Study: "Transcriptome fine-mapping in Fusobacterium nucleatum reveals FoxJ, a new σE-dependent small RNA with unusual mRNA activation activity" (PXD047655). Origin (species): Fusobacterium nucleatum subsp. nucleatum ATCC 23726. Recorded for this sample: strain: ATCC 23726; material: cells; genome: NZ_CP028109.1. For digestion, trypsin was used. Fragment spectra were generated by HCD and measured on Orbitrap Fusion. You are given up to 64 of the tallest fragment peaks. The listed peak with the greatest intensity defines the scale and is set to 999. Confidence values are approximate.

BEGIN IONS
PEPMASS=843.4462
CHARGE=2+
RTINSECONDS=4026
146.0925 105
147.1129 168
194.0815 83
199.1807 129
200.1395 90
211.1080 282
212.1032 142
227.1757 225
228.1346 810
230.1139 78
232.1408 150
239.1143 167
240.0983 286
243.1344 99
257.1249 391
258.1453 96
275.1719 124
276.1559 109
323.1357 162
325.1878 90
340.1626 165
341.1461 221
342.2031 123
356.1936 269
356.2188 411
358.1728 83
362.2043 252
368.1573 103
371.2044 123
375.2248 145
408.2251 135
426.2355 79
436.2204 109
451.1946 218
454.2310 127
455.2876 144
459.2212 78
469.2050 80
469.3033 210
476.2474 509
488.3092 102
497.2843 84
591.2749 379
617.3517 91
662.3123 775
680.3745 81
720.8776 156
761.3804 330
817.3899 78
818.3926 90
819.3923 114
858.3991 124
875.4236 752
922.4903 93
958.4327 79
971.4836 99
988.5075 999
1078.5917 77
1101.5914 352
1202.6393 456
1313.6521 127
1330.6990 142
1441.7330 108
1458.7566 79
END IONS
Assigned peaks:
147.1129 → y1
199.1807 → IL-CO internal
200.1395 → a2
211.1080 → b2-NH3
212.1032 → QT-H2O internal
227.1757 → IL internal
228.1346 → b2
230.1139 → QT internal
257.1249 → QQ internal
258.1453 → y3-NH3
275.1719 → y3
340.1626 → QQT-H2O internal
356.1936 → b3
358.1728 → QQT internal
362.2043 → y4
459.2212 → y5-NH3
476.2474 → y5
591.2749 → y6
662.3123 → y7
680.3745 → b6-H2O
720.8776 → y14-H2O++
761.3804 → y8
858.3991 → y9-NH3
875.4236 → y9
971.4836 → y10-NH3
988.5075 → y10
1078.5917 → b10-NH3
1101.5914 → y11
1202.6393 → y12
1330.6990 → y13
1441.7330 → y14-NH3
1458.7566 → y14
Candidates: {"VQQQTILNVADNSGAK": 0.99}
Modified residues: none
Precursor mass error: +2.0 ppm
Matched intensity: 67%
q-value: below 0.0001
Protein: Large ribosomal subunit protein uL14 (rplN, Q8RIG5)
Position in protein: 2-17
Species: Fusobacterium nucleatum
Observed mass: 1684.878 Da
Residues the ladder does not order: V1-Q2, G14-A15